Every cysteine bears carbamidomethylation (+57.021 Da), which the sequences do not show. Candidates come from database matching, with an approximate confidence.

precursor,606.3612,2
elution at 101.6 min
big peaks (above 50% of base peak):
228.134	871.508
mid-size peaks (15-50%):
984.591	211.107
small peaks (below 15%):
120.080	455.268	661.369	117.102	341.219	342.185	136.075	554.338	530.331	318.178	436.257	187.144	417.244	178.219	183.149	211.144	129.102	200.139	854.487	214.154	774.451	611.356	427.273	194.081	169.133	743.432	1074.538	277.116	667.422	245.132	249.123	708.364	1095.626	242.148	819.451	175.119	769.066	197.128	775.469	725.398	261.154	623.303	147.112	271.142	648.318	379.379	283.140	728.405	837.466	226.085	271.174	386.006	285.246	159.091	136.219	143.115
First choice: VQIPIMLVGNK
How sure: 99%
PTMs: none | Elemental formula: C55H98N14O14S | From protein: GTP-binding protein Rheb (RHEB, Q15382) | Position in protein: 110-120 | Order taken from the database: V1-Q2
Interpreted peaks: {"147.112": "y1", "261.154": "y2", "318.178": "y3", "417.244": "y4", "530.331": "y5", "661.369": "y6", "774.451": "y7", "871.508": "y8", "436.257": "y8++", "984.591": "y9", "228.134": "b2", "341.219": "b3", "129.102": "y1-H2O", "854.487": "y8-NH3", "1095.626": "y10-NH3", "211.107": "b2-NH3", "200.139": "a2", "183.149": "internal IP-CO", "211.144": "internal IP", "214.154": "internal QI-CO", "242.148": "internal QI", "245.132": "internal IM", "271.142": "internal VGN", "342.185": "internal PIM", "455.268": "internal IPIM", "554.338": "internal PIMLV", "611.356": "internal PIMLVG"}

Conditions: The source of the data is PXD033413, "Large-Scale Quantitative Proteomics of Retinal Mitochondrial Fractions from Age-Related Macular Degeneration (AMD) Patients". This sample is of Homo sapiens origin. Label-free quantitative proteomics of organelle (mitochondria)-enriched fractions of retinal pigment epithelium from human donor eyes, comparing donors without AMD (Minnesota Grading System stage 1) with donors with early AMD (stage 2). The aim is to find dysregulation of the RPE mitochondrial proteome during the transition from healthy aging to early AMD. Sample details: material: retinal pigment epithelium, organelle-enriched fraction; clinical group: early AMD (Minnesota Grading System stage 2). The peptides result from digestion with trypsin. The experiment used Orbitrap Fusion Lumos as its mass spectrometer.